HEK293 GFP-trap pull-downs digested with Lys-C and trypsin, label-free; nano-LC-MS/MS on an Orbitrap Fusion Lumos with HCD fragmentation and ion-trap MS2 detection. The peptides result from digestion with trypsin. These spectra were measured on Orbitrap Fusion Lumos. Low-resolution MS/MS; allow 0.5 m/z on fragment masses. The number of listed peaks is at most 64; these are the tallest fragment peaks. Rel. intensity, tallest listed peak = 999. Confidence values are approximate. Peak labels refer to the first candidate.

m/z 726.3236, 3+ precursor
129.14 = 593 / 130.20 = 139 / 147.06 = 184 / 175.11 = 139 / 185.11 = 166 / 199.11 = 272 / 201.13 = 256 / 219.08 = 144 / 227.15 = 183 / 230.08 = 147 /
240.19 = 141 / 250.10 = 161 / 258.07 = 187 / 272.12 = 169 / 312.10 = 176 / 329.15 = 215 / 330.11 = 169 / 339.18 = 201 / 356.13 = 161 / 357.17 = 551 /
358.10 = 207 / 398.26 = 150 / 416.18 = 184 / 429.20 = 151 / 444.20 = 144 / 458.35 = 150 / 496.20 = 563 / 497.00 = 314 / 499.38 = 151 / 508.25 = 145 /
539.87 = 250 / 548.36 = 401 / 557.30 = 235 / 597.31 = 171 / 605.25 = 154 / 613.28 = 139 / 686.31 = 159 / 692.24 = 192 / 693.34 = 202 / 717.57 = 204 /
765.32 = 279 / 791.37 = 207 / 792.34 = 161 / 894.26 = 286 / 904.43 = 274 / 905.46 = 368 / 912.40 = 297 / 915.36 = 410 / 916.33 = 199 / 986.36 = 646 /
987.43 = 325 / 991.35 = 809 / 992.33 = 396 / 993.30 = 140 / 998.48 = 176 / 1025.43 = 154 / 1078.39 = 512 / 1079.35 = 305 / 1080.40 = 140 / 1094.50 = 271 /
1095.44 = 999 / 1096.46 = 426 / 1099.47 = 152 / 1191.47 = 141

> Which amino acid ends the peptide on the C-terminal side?
K, lysine.

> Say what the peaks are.
147.06 = y1 +K, 250.10 = y2 +C, 508.25 = y4 +EE, 765.32 = y6 +EQ, 894.26 = y7 +E, 991.35 = y8 +P, 496.20 = y8 2+, 1078.39 = y9 +S, 539.87 = y9 2+, 1191.47 = y10 +L, 1025.43 = y18 2+, 329.15 = b3 +KAE, 444.20 = b4 +D, 557.30 = b5 +I, 686.31 = b6 +E, 915.36 = b8 +ND, 458.35 = b8 2+, 986.36 = b9 +A, 1099.47 = b10 +L, 129.14 = y1-H2O, 312.10 = b3-NH3, 416.18 = a4, 916.33 = b8 iso1, 987.43 = b9 iso1, 992.33 = y8 iso1, 1079.35 = y9 iso1

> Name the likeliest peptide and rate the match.
KAEDIENDALSPEEQEECK, very strong, 99%

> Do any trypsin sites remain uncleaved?
1 missed, following K1.

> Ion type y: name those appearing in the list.
y1, y2, y4, y6, y7, y8, y9, y10 and y18.

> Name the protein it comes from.
E3 SUMO-protein ligase RanBP2 (RANBP2, P49792), residues 690 to 708.

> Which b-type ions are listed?
b3, b4, b5, b6, b8, b9 and b10.